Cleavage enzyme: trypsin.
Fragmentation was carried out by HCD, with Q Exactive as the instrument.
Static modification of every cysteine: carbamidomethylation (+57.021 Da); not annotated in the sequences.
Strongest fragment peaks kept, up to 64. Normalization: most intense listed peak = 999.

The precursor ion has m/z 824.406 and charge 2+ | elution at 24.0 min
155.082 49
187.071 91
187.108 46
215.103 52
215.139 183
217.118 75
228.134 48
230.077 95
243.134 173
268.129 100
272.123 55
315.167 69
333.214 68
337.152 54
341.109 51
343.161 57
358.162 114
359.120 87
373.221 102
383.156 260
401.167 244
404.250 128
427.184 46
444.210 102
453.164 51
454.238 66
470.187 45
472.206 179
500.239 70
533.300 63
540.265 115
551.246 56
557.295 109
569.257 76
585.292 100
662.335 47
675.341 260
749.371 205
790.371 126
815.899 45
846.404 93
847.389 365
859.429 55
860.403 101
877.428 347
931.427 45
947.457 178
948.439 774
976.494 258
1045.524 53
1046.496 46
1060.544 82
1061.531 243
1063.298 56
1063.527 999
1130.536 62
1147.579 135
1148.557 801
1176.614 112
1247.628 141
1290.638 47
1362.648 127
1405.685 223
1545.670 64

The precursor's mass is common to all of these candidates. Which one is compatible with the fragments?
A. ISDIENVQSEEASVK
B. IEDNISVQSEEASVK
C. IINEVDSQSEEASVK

The peptide is IEDNISVQSEEASVK (B). Totals of matched b and y ions: 7 for A, 15 for B and 6 for C.

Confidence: very high
Marked peaks: 215.139 [a2]; 243.134 [b2]; 315.167 [int. NIS]; 333.214 [y3]; 341.109 [int. EDN-18]; 343.161 [int. DNI]; 358.162 [b3]; 359.120 [int. EDN]; 404.250 [y4]; 444.210 [a4]; 472.206 [b4]; 533.300 [y5]; 557.295 [a5]; 585.292 [b5]; 662.335 [y6]; 749.371 [y7]; 815.899 [p-17^2]; 859.429 [y8-18]; 860.403 [y8-17]; 877.428 [y8]; 976.494 [y9]; 1045.524 [y10-18]; 1046.496 [y10-17]; 1063.527 [y10]; 1176.614 [y11]; 1290.638 [y12]; 1405.685 [y13]